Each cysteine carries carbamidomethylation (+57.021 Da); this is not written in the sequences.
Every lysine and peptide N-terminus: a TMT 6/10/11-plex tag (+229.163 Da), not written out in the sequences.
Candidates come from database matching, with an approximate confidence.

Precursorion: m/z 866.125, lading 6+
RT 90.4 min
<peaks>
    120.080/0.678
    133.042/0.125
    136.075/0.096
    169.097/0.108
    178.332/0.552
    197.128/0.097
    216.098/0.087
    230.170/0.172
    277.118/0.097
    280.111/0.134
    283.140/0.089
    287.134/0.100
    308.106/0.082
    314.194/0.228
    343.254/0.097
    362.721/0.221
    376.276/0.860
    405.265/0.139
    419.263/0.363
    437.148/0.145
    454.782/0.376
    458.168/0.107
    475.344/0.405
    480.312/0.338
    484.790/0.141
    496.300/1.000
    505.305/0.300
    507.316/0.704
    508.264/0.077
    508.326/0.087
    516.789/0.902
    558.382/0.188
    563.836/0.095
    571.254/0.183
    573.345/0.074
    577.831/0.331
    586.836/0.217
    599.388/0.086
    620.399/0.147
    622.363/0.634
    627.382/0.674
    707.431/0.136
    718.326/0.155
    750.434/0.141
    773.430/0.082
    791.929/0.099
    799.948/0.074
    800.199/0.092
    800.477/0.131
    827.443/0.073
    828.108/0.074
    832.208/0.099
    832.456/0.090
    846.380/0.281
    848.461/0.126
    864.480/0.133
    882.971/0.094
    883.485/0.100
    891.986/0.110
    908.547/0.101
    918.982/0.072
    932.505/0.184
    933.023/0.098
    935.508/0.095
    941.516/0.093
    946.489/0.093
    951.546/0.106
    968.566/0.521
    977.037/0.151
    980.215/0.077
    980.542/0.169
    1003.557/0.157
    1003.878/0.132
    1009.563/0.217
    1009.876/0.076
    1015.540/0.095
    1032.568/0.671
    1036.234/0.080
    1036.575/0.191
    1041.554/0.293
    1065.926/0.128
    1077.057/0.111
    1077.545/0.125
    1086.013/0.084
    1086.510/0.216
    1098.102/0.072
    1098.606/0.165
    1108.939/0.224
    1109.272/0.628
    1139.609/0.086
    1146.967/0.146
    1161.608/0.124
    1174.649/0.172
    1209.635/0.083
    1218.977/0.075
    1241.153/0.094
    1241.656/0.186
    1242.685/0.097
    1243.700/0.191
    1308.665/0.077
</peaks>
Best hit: IHFPLATYAPVISAEKAYHEQLSVAEITNACFEPANQM[Oxidation]VK
Confidence: 99%
Mods: oxidation on M38
Formula: C227[13C]12H371N54[15N]3O67S2
Monoisotopic mass: 5190.7131 Da
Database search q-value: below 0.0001
Neutral mass: 5190.706 Da
Stretches of unproven order: P10-L22, S23-A25, I27-F32, Q37-M38
Matched peaks: 120.080 [imm. F], 133.042 [imm. C(cam)], 136.075 [imm. Y], 169.097 [AP internal], 197.128 [PV internal], 216.098 [TN internal], 230.170 [cleaved tag], 277.118 [FE internal], 280.111 [CF-CO internal], 283.140 [PAN internal], 287.134 [TNA internal], 308.106 [CF internal], 314.194 [b3 2+], 343.254 [b1], 362.721 [b4 2+], 376.276 [y1], 419.263 [b5 2+], 437.148 [CFE internal], 454.782 [b6 2+], 475.344 [y2], 480.312 [b2], 484.790 [y7-CH4SO 2+], 496.300 [b7-H2O 2+], 505.305 [b7 2+], 516.789 [y7 2+], 558.382 [y3-CH4SO], 577.831 [b8-H2O 2+], 586.836 [b8 2+], 599.388 [a3], 627.382 [b3], 750.434 [y4], 800.477 [y5-CH4SO], 864.480 [y5], 908.547 [b6], 935.508 [y6], 968.566 [y7-CH4SO], 980.215 [b22 3+], 980.542 [b22 3+ isotope], 1015.540 [y7-NH3], 1032.568 [y7], 1065.926 [b25 3+], 1108.939 [b26 3+], 1109.272 [b26 3+ isotope], 1161.608 [y8], 1243.700 [b9]

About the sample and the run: The biological source of the sample is Homo sapiens. Experimental condition: material: cultured cells. The digestion used trypsin. The spectra come from Orbitrap Fusion Lumos, and fragmentation was by HCD.